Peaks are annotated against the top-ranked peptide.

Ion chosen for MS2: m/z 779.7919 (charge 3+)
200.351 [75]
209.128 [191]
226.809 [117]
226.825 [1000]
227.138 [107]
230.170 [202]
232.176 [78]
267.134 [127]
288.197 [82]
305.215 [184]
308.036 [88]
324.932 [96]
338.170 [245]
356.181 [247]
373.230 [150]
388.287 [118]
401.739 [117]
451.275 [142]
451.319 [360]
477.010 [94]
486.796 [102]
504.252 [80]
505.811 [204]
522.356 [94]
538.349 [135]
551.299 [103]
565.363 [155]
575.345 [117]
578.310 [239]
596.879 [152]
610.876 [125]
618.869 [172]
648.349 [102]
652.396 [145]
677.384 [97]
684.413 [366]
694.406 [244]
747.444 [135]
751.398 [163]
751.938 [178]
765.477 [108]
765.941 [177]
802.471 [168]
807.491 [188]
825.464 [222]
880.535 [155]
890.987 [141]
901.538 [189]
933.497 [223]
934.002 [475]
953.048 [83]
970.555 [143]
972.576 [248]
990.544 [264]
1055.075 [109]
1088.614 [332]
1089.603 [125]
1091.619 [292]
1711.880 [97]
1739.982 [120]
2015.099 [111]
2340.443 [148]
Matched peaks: 305.22 (intact tag), 451.32 (y1), 505.81 (b4++), 565.36 (y2), 578.31 (b3), 610.88 (b6++), 677.38 (y3-NH3), 684.41 (b7++), 694.41 (y3), 765.94 (b8++), 807.49 (y4), 880.54 (y9++), 970.56 (y5)
First choice: [TMTpro]-GTDK[TMTpro]PLFYIENK[TMTpro]
ID confidence: very strong
Theoretical neutral mass: 2336.3562 Da
Error: -1.0 ppm
Source protein: Putative N-acetylglucosaminyltransferase (Bd1672, Q6MMG0)
Protein's organism: Bdellovibrio bacteriovorus
Neutral mass: 2336.354 Da

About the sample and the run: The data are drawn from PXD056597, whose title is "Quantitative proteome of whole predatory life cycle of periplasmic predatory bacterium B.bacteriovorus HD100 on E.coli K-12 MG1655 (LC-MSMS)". This sample is of Bdellovibrio bacteriovorus HD100 origin. Sample conditions: strain: HD100 and K-12 MG1655; material: cell pellet; genotype: wild type; medium: Ca/HEPES buffer. Proteolysis: trypsin. Recorded on Orbitrap Fusion Lumos.